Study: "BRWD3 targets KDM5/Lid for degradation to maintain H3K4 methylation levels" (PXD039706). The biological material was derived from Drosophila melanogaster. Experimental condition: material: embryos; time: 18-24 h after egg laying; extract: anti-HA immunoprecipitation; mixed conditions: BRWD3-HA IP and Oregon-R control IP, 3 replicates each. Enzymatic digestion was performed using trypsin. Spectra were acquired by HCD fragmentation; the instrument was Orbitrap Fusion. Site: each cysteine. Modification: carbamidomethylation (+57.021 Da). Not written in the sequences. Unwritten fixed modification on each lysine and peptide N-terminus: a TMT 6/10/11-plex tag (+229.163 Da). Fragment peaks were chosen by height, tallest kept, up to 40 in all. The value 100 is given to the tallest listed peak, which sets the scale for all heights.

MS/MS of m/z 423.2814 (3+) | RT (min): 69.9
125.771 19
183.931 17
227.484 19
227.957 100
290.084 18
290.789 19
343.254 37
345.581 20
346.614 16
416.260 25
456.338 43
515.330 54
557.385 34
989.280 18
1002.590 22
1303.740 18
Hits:
  LITPVVLQR 0.99
Mods: only the fixed ones
Molecular formula: C56[13C]4H107N14[15N]O14
Calculated mass: 1266.8226 Da
Matched intensity: 40%
Precursor neutral mass: 1266.822 Da
Order not fixed by the main ion series: P4-V5, L7-R9
What each peak is: 343.254 b1 | 416.260 y3 | 456.338 b2 | 515.330 y4 | 557.385 b3